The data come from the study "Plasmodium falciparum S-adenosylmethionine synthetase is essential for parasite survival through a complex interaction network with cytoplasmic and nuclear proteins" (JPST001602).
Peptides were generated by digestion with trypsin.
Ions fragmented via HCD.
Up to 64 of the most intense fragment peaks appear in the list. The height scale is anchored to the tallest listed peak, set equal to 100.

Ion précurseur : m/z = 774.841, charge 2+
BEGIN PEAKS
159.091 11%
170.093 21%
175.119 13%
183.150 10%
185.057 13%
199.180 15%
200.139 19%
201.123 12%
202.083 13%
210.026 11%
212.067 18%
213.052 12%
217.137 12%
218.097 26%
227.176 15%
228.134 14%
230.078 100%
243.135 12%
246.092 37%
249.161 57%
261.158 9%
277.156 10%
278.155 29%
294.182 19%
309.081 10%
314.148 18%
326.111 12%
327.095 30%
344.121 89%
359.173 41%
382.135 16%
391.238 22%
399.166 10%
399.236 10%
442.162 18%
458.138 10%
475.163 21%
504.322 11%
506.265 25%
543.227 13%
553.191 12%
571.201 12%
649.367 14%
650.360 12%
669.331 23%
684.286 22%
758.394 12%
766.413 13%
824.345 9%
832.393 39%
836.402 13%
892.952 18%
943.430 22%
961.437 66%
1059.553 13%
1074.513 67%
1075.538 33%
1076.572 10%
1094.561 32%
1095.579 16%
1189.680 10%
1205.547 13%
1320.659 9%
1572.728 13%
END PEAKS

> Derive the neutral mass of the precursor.
Evaluating 2 × (m/z − 1.00728) gives 1547.667 Da.

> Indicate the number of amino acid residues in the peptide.
A total of 12 residues.

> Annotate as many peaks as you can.
278.155 = y2; 391.238 = y3; 506.265 = y4; 669.331 = y5; 832.393 = y6; 961.437 = y7; 1074.513 = y8; 230.078 = b2; 344.121 = b3; 475.163 = b4; 943.430 = y7-H2O; 212.067 = b2-H2O; 213.052 = b2-NH3; 326.111 = b3-H2O; 327.095 = b3-NH3; 458.138 = b4-NH3; 202.083 = a2; 218.097 = int NM-CO; 243.135 = int IE; 246.092 = int NM; 359.173 = int NMI; 442.162 = int YYD; 571.201 = int EYYD

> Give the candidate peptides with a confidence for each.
{"DNNMIEYYDLMK": 0.99}

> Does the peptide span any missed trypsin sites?
Missed cleavages: none.

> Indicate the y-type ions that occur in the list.
y2, y3, y4, y5, y6, y7 and y8.

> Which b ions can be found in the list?
b2, b3 and b4.